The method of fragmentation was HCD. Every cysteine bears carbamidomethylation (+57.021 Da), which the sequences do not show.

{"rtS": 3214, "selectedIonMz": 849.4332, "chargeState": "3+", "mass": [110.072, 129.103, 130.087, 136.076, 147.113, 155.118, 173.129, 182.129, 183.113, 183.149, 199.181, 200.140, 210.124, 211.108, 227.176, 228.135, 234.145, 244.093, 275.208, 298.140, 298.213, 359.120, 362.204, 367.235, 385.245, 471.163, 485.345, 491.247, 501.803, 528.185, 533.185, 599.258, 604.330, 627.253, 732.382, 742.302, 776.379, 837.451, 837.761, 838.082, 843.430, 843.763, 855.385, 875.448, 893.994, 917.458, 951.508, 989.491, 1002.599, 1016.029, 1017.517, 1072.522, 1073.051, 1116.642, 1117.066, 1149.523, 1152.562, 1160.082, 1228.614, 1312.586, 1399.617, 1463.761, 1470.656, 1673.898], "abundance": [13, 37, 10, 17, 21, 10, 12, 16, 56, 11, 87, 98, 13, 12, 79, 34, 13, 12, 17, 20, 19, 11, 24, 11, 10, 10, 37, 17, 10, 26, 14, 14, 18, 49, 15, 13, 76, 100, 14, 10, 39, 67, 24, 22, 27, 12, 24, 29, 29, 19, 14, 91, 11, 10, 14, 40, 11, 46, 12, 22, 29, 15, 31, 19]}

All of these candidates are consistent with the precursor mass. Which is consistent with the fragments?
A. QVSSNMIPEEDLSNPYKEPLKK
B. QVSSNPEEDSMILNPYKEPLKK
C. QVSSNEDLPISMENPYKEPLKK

QVSSNEDLPISMENPYKEPLKK, labeled C. Totals of matched b and y ions: 10 for A, 10 for B and 16 for C.

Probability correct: 0.99
Assigned peaks:
m/z 147.11: y1
m/z 275.21: y2
m/z 485.35: y4
m/z 1002.60: y8
m/z 501.80: y8^2
m/z 1116.64: y9
m/z 1463.76: y12
m/z 732.38: y12^2
m/z 1673.90: y14
m/z 837.45: y14^2
m/z 893.99: y15^2
m/z 951.51: y16^2
m/z 1016.03: y17^2
m/z 1073.05: y18^2
m/z 1160.08: y20^2
m/z 228.14: b2
m/z 129.10: y1-18
m/z 130.09: y1-17
m/z 210.12: b2-18
m/z 211.11: b2-17
m/z 298.14: b3-17
m/z 742.30: b7-18
m/z 855.39: b8-18
m/z 1152.56: b11-18
m/z 200.14: a2
m/z 843.43: precursor-18^3
m/z 843.76: precursor-17^3
m/z 244.09: NE internal
m/z 359.12: NED internal
m/z 136.08: imm. Y